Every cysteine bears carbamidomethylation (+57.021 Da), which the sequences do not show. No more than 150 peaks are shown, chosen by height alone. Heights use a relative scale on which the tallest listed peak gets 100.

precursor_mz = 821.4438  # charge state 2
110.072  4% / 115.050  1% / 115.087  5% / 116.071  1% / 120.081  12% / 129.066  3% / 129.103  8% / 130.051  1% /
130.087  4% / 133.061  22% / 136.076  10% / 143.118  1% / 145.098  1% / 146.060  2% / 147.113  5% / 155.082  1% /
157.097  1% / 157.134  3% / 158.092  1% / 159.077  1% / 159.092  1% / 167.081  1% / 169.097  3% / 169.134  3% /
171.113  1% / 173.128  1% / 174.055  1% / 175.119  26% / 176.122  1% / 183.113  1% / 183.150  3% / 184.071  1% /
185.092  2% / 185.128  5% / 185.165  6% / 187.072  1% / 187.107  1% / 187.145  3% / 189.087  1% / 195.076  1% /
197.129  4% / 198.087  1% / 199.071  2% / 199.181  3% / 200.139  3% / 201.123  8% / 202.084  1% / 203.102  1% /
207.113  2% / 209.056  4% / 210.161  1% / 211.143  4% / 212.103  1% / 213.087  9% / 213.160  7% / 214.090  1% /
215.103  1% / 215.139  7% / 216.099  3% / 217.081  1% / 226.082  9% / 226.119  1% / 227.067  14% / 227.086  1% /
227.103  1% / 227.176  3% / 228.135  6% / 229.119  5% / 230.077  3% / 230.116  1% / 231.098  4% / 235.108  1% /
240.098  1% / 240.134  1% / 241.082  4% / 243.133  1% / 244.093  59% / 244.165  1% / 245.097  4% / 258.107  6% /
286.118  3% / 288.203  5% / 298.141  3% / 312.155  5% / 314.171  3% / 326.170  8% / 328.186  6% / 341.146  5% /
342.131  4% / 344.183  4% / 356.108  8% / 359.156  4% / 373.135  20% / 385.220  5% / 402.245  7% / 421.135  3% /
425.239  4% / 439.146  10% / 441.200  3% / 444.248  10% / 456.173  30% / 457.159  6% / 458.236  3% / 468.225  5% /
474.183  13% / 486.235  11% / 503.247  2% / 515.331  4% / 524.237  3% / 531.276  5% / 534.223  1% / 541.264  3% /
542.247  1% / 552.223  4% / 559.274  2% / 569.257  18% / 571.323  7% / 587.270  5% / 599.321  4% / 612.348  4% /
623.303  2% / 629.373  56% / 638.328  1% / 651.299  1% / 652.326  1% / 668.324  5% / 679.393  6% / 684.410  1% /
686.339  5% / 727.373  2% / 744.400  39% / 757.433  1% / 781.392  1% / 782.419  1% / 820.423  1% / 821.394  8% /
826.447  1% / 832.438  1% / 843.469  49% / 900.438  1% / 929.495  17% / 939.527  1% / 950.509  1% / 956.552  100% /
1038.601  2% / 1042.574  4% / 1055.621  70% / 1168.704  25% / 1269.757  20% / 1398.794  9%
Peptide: DQETLVLVDNLNIR (0.99)
Elemental formula: C70H120N20O25
Precursor mass error: -0.2 ppm
Intensity explained: 70%
Bonds covered: 12 of 13
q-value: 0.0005
Order not shown by the fragments: D1-Q2
Peak identities: 956.552 y8; 1055.621 y9; 244.093 b2; 629.373 y5; 843.469 y7; 744.400 y6; 456.173 b4-H2O; 175.119 y1; 1168.704 y10; 1269.757 y11; 373.135 b3; 569.257 b5-H2O; 227.067 b2-NH3; 474.183 b4; 1398.794 y12; 213.087 internal-ET-H2O; 226.082 b2-H2O; 356.108 b3-NH3; 326.170 internal-ETL-H2O; 402.245 y3; 215.139 internal-TL; 213.160 internal-LV; 185.165 internal-LV-CO; 258.107 internal-QE; 457.159 b4-NH3; 228.135 internal-NL; 328.186 internal-LVD; 668.324 b6-H2O; 587.270 b5; 686.339 b6; 385.220 y3-NH3; 288.203 y2; 341.146 internal-QET-H2O; 197.129 internal-TL-H2O; 245.097 b2 M+1; 515.331 y4; 612.348 y5-NH3; 231.098 internal-ET; 344.183 internal-ETL; 359.156 internal-QET; 216.099 a2; 187.145 internal-TL-CO; 200.139 internal-NL-CO; 230.077 internal-DN; 727.373 y6-NH3; 559.274 a5; 1038.601 y9-NH3; 939.527 y8-NH3; 215.103 internal-VD; 158.092 y1-NH3; 826.447 y7-NH3; 240.098 internal-QE-H2O; 176.122 y1 M+1; 203.102 internal-ET-CO; 187.107 internal-VD-CO; 202.084 internal-DN-CO; 214.090 internal-ET-H2O M+1; 227.086 b2-H2O M+1

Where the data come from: Species listed for the study: Spodoptera frugiperda and Trichoplusia ni. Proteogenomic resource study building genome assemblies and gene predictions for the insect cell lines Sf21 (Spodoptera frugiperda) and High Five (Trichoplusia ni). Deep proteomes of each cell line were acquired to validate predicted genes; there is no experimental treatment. Sample details: strain: Sf21; material: cells; extract: tryptic peptides, high pH reversed-phase prefractionated; method: MaxQuant Andromeda peak list, HCD FTMS. Proteolysis: trypsin. Charge deconvolution was applied to those fragments whose charge was readable.